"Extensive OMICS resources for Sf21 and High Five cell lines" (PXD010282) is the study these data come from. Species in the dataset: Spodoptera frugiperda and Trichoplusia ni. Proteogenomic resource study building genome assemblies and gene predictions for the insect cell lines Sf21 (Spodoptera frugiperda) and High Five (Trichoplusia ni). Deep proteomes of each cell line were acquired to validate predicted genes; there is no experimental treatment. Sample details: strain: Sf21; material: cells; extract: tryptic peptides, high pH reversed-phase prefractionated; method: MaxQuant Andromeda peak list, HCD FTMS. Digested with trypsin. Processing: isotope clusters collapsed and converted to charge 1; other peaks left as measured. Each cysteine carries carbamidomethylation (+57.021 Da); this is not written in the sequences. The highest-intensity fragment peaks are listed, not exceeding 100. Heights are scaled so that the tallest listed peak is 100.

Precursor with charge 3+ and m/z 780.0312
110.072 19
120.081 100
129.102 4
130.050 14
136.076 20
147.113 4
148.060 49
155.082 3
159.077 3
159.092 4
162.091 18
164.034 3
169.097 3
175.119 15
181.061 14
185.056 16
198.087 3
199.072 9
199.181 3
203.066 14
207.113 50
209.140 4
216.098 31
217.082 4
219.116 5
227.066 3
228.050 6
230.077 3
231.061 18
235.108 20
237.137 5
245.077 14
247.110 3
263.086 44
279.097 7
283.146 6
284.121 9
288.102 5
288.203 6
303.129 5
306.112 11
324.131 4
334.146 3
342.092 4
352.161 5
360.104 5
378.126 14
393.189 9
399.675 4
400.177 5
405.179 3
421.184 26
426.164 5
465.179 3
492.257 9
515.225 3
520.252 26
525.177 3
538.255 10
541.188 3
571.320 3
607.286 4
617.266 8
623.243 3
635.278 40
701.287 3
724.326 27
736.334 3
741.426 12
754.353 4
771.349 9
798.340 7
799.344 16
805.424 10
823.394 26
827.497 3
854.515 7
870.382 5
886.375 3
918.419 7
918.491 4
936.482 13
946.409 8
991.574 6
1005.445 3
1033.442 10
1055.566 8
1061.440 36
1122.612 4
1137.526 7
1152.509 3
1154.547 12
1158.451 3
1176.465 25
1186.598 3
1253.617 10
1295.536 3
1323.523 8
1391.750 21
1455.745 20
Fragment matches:
mz,ion
110.072,imm H
136.076,imm Y
175.119,y1
198.087,b2-H2O
199.072,b2-NH3
216.098,b2
288.203,y2
303.129,b3
571.320,y5-CH4SO
741.426,y7-CH4SO
805.424,y7
854.515,y8-CH4SO
991.574,y9-CH4SO
1055.566,y9
1122.612,y10-CH4SO
1186.598,y10
1391.750,y13-CH4SO
1455.745,y13
Putative IDs:
  SQSSNDTYPTAMHIAVAM(+15.99)ELR	good, 90%
PTMs: oxidation on M18
Formula: C97H156N28O35S2
Calculated monoisotopic mass: 2337.0729 Da
Precursor mass error: -0.5 ppm